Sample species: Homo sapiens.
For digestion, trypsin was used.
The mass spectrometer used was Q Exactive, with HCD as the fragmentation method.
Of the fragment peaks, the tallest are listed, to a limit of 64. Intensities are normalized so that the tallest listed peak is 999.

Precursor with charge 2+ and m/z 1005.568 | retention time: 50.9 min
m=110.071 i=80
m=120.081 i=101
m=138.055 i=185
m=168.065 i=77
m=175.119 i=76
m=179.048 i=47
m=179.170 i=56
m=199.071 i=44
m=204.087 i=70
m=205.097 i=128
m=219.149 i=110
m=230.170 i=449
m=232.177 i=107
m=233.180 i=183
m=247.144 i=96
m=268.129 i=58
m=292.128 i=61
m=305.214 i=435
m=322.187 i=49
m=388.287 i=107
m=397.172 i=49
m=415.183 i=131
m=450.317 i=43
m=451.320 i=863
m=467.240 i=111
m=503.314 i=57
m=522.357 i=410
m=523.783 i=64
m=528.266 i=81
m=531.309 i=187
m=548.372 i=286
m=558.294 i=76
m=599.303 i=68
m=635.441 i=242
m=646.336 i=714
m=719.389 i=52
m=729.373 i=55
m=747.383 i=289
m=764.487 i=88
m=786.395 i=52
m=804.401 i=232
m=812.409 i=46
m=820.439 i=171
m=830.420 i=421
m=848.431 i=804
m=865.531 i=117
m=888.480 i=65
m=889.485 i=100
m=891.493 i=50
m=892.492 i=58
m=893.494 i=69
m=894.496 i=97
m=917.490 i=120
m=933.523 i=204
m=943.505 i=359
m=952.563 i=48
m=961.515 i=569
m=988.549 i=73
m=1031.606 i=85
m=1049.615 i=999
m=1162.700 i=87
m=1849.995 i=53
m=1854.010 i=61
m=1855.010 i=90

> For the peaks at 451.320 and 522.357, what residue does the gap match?
Gap of 71.037 observed, consistent with residue mass 71.037 for alanine (A).

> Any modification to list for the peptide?
Yes. Modification entry: a TMTpro tag on the N-terminus and a TMTpro tag on K13.

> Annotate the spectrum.
305.214 = intact tag; 415.183 = int. PSTE; 451.320 = y1; 503.314 = a2; 522.357 = y2; 528.266 = int. PSTEL; 531.309 = b2; 599.303 = int. PSTELA; 635.441 = y3; 646.336 = b3; 719.389 = a4; 729.373 = b4-H2O; 747.383 = b4; 764.487 = y4; 820.439 = a5; 830.420 = b5-H2O; 848.431 = b5; 865.531 = y5; 933.523 = a6; 943.505 = b6-H2O; 952.563 = y6; 961.515 = b6; 1031.606 = y7-H2O; 1049.615 = y7; 1162.700 = y8

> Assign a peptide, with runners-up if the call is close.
{"[TMTpro]-PEDTTIPSTELAK[TMTpro]": "very strong"}

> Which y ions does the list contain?
y1, y2, y3, y4, y5, y6, y7 and y8.

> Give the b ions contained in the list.
b2, b3, b4, b5 and b6.